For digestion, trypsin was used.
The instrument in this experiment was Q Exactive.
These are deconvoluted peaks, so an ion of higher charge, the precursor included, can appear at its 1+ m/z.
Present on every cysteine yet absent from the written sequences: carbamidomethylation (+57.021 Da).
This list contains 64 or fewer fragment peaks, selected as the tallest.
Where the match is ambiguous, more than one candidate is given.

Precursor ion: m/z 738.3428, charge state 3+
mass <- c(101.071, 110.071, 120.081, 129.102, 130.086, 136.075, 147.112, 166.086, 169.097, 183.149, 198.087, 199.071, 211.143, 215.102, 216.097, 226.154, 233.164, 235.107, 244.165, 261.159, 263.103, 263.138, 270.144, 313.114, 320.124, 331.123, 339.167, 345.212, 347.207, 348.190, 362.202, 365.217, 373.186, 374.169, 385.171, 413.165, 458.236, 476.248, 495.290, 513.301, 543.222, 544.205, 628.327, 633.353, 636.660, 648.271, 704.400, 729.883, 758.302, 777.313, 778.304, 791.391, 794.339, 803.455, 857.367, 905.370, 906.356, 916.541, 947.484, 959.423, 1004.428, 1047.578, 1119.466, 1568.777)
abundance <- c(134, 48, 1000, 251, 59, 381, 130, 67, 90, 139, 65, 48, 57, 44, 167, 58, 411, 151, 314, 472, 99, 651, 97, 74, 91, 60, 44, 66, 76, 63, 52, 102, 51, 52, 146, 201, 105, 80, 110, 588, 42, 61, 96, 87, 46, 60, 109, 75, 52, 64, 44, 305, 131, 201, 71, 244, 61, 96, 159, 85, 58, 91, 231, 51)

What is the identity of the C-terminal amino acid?
That is lysine (K).

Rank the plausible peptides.
FDNRDEQVDFGVYDPATPK (prob. 0.99)

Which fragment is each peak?
y1 147.112, y2 244.165, y3 345.212, y5 513.301, y6 628.327, y7 791.391, y9 947.484, b2 263.103, b5 648.271, b6 777.313, b7 905.370, b9 1119.466, y1-H2O 129.102, y1-NH3 130.086, y2-H2O 226.154, y5-H2O 495.290, a2 235.107, internal PA 169.097, internal VD 215.102, internal VY 263.138, internal PAT 270.144, internal DFG 320.124, internal DPAT 385.171, immonium Q 101.071, immonium F 120.081, immonium Y 136.075

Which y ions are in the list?
y1, y2, y3, y5, y6, y7 and y9.

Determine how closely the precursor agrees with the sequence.
Calculated m/z 738.3430 implies an error of -0.3 ppm.

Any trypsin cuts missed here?
1; cleavage was missed after R4.